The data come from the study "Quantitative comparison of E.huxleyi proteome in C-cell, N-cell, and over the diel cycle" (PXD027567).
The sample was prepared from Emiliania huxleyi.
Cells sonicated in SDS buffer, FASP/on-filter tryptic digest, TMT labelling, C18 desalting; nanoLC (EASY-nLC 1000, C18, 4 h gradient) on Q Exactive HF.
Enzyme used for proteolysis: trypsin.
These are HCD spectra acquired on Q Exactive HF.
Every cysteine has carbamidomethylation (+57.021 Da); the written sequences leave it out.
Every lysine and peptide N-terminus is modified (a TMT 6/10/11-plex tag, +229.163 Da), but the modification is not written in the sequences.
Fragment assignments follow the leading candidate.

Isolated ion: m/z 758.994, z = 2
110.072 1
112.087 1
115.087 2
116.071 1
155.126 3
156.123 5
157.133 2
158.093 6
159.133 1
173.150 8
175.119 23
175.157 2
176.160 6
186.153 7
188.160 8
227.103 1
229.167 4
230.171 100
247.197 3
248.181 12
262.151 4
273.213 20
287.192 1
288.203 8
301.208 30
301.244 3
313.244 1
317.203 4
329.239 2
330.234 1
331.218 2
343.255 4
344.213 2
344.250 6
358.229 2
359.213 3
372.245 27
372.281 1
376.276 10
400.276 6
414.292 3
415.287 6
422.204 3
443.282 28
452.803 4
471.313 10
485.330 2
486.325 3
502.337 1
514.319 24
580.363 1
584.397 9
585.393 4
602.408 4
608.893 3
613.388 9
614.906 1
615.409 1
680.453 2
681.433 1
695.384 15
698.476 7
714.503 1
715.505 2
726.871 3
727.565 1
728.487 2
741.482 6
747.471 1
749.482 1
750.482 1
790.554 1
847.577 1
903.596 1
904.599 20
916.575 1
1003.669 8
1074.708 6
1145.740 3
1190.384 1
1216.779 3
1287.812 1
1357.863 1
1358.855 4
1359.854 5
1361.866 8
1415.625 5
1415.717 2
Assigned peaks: 376.28 is y1 | 790.55 is y3 | 847.58 is y4 | 904.60 is y5 | 452.80 is y5++ | 1003.67 is y6 | 502.34 is y6++ | 1074.71 is y7 | 1145.74 is y8 | 1216.78 is y9 | 608.89 is y9++ | 301.21 is b1 | 372.25 is b2 | 443.28 is b3 | 514.32 is b4 | 613.39 is b5 | 273.21 is a1 | 344.25 is a2 | 415.29 is a3 | 486.33 is a4 | 585.39 is a5 | 750.48 is parent-NH3++ | 230.17 is whole tag
Rank 1: AAAAVGGGKK
Probability correct: 99%
Chemical formula: C59[13C]12H124N15[15N]3O17 | Theoretical neutral mass: 1515.9705 Da | Explained intensity: 57% | Cleavages seen: 8 of 9 | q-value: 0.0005